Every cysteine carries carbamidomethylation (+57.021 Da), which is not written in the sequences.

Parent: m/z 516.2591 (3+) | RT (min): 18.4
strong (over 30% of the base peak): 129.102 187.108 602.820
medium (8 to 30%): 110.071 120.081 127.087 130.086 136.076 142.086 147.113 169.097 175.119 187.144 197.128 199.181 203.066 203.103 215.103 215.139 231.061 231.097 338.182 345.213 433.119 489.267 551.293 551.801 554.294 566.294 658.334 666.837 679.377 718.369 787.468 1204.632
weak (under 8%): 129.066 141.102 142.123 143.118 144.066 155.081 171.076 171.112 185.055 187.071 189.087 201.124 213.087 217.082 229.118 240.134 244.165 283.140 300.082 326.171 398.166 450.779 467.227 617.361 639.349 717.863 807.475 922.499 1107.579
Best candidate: DVDDSDLGLKGSPTK - 99%
Modifications: none | Elemental formula: C64H107N17O27 | Precursor error: +2.1 ppm | Matched intensity: 36% | Bonds covered: 7 of 14 | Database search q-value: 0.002
Fragment ions:
- y(1)-H2O, 129.102
- y(1)-NH3, 130.086
- y(1), 147.113
- a(2), 187.108
- b(2), 215.103
- y(3), 345.213
- int DDSD, 433.119
- y(9) 2+, 450.779
- y(5), 489.267
- y(6), 617.361
- y(13) 2+, 666.837
- y(8), 787.468

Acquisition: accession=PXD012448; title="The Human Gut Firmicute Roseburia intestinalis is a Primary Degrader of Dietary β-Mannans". Organism of origin: Roseburia intestinalis L1-82. The sample: strain: L1-82; genome: PRJNA30005; medium: YCFA with 0.5% acetylated galactoglucomannan; time: mid-exponential phase. Digestion was done with trypsin. Instrument: Q Exactive, HCD.